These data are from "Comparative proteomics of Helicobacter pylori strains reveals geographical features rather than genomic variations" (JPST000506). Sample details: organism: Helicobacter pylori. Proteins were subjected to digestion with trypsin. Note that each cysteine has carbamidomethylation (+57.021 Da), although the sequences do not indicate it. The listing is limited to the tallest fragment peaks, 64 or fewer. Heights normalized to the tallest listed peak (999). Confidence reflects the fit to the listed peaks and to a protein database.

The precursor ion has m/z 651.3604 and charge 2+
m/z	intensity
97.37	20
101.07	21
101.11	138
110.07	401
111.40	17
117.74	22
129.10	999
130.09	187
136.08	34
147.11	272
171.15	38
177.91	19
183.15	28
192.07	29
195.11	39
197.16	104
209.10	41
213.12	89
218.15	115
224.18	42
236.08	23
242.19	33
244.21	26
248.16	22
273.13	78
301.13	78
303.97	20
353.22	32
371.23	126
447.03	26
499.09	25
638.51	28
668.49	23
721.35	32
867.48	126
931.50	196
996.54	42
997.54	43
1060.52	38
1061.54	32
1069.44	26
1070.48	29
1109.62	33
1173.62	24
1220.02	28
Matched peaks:
  147.11 y1 +K
  218.15 y2 +A
  721.35 y6
  931.50 y8 +PI
  1173.62 y10 +IE
  242.19 b2 +KI
  371.23 b3 +E
  129.10 y1-H2O
  130.09 y1-NH3
  996.54 y9-CH4SO
  1109.62 y10-CH4SO
  224.18 b2-H2O
  353.22 b3-H2O
  101.11 a1
  997.54 y9-CH4SO isotope
Ranking:
1. KIEPIM(ox)ENLAK - very high
Modifications: oxidation on M6 | Mass error: +0.1 ppm | Cleavages seen: 6 of 10 | Measured neutral mass: 1300.706 Da